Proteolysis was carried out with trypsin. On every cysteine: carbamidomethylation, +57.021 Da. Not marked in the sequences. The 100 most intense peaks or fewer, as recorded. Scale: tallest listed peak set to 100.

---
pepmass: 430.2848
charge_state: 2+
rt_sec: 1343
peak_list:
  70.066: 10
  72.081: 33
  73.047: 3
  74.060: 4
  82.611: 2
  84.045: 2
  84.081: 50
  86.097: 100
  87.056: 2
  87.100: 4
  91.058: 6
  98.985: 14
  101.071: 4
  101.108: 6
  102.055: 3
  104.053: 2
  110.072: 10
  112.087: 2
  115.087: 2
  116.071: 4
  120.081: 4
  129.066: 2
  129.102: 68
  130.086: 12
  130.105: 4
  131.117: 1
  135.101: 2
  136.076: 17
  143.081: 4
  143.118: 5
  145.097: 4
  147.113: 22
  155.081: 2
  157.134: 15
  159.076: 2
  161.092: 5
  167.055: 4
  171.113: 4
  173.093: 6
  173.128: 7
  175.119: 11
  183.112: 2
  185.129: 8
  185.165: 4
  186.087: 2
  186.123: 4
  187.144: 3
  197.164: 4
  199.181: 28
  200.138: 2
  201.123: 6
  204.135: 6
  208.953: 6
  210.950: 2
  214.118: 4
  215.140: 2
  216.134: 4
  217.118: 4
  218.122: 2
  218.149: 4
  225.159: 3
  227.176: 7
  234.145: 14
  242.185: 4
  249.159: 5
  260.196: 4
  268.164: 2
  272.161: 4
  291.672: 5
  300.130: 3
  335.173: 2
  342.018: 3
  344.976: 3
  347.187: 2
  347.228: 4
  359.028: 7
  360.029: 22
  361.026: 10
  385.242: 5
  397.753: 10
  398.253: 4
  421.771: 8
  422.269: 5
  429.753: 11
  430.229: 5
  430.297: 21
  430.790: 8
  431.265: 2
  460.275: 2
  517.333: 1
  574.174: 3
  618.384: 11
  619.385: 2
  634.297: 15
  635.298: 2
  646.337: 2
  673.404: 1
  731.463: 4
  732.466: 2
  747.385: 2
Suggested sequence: KLTAVISK - high, 99%
Modified residues: none
Formula: C39H74N10O11
Intensity explained: 48%
Bonds covered: 6 of 7
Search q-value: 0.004
Peak labels: 147.11 y1, 234.15 y2, 347.23 y3, 517.33 y5, 618.38 y6, 731.46 y7, 242.19 b2, 129.10 y1-H2O, 130.09 y1-NH3, 216.13 y2-H2O, 217.12 y2-NH3, 215.14 y4-NH3²⁺, 225.16 b2-NH3, 101.11 a1, 421.77 prec-NH3²⁺, 272.16 int. TAV, 385.24 int. LTAV, 72.08 imm V, 74.06 imm T, 84.08 imm K-NH3, 86.10 imm L/I, 87.10 imm L/I+i, 130.11 y1-H2O+i, 218.12 y2-NH3+i, 422.27 prec-NH3²⁺+i, 619.39 y6+i, 732.47 y7+i